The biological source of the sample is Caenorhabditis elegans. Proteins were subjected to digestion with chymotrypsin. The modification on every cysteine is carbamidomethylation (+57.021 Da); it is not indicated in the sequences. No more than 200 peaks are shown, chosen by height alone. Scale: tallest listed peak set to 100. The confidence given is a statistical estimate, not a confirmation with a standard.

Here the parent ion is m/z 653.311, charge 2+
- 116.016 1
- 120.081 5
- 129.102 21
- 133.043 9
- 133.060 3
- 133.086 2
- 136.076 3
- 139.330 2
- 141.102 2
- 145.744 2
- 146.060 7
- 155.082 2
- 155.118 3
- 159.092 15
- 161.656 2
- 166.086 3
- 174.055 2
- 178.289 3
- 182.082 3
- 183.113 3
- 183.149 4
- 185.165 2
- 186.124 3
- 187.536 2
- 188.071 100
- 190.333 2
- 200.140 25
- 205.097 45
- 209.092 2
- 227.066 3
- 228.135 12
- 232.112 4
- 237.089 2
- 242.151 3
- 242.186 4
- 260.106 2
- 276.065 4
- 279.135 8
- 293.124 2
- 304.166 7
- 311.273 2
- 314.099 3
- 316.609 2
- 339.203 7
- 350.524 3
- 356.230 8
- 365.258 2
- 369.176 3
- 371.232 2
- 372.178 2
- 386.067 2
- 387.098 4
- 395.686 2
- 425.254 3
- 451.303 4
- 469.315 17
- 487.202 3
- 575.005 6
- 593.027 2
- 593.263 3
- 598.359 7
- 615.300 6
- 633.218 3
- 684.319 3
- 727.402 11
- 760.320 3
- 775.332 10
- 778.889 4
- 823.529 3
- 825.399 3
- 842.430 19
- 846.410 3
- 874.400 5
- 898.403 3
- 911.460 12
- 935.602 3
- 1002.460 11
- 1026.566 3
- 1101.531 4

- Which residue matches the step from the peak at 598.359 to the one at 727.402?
  It works out to 129.043, which fits glutamate (E) (residue mass 129.043).

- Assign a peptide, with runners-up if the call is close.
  {"NLKIEEDCVW": "99%"}

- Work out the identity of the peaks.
  205.097 y1, 200.140 a2, 842.430 b7, 469.315 b4, 159.092 imm(W), 228.135 b2, 1002.460 b8, 727.402 b6, 133.043 imm(C(cam)), 356.230 b3, 598.359 b5, 304.166 y2, 339.203 b3-17, 451.303 b4-18, 1101.531 b9, 825.399 b7-17, 487.202 int(IEED), 371.232 int(KIE), 372.178 int(IEE)

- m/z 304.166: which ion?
  mz=304.166; ion=y2; description=the last 2 residues (VW), charge 1+

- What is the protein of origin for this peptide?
  Cathepsin Z-1 (cpz-1, G5EGP8), residues 292 to 301.

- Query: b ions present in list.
  b2, b3, b4, b5, b6, b7, b8 and b9.

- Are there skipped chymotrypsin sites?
  1 left uncut: after L2.